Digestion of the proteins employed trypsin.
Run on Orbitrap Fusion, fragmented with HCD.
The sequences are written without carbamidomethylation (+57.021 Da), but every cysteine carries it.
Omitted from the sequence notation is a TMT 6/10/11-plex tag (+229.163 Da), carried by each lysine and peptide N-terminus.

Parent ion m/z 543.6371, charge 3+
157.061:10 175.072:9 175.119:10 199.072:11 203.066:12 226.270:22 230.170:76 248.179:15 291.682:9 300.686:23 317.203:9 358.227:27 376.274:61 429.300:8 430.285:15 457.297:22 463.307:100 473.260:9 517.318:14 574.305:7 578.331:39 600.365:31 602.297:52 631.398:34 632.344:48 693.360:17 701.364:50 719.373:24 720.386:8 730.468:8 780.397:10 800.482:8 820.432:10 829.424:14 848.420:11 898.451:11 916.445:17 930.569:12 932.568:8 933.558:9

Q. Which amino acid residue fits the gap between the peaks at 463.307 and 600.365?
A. That is a gap of 137.058, so it matches histidine (H) (residue mass 137.059).

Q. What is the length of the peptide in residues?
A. It has 10 residues.

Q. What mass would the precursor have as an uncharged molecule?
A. In daltons, 1627.889, from (m/z − 1.00728) × 3.

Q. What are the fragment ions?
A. 376.274 (y1) | 463.307 (y2) | 600.365 (y3) | 300.686 (y3++) | 800.482 (y5) | 602.297 (b3) | 701.364 (b4) | 829.424 (b5) | 291.682 (y3-H2O++) | 898.451 (b6-H2O) | 574.305 (a3) | 230.170 (cleaved tag)

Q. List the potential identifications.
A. ENEVQSLHSK [99%]

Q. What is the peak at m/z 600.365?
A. The peak at m/z 600.365 is the ion y3, which here means the last 3 residues (HSK), charge 1+.

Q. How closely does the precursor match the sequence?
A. Calc. m/z 543.6385, error -2.5 ppm.